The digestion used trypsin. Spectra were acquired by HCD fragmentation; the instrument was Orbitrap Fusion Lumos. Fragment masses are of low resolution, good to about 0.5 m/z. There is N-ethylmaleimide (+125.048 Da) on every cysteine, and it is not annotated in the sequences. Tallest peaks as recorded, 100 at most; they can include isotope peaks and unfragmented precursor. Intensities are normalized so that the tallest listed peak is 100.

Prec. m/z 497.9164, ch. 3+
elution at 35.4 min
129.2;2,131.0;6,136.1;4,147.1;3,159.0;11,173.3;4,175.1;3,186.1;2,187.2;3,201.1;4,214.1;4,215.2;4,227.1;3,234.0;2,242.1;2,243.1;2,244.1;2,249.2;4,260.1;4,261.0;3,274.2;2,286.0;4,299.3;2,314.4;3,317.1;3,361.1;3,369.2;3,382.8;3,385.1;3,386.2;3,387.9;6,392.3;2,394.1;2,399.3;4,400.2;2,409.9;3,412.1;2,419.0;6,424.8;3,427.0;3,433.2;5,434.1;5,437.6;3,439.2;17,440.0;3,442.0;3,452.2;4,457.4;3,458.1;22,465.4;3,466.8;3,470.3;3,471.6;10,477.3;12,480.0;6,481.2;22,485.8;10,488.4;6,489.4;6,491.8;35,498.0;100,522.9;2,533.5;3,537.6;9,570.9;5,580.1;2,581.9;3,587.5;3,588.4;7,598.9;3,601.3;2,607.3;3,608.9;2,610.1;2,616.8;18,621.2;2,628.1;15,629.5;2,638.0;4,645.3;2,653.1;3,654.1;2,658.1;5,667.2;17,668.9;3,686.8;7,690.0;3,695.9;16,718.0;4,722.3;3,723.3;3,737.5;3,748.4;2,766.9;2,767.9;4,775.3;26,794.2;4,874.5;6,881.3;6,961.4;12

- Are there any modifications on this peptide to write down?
  No modification to report.

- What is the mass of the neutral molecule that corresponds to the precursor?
  That works out to 1490.727 Da: (m/z − 1.00728) × 3.

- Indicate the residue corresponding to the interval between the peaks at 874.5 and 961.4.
  They sit 86.9 apart, and that matches serine (S) (residue mass 87.0).

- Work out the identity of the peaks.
  175.1 y(1); 434.1 y(3); 628.1 y(5); 775.3 y(6); 874.5 y(7); 437.6 y(7)++; 961.4 y(8); 481.2 y(8)++; 588.4 y(10)++; 616.8 y(11)++; 667.2 y(12)++; 695.9 y(13)++; 159.0 b(2); 260.1 b(3); 317.1 b(4); 433.2 b(9)++; 242.1 b(3)-H2O; 131.0 a(2); 491.8 parent-H2O+++

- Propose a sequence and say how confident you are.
  TGTGTISVFGHQMR
Probability: 99%

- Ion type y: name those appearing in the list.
  y1, y3, y5, y6, y7, y8, y10, y11, y12 and y13.

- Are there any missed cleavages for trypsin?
  Missed sites: 0.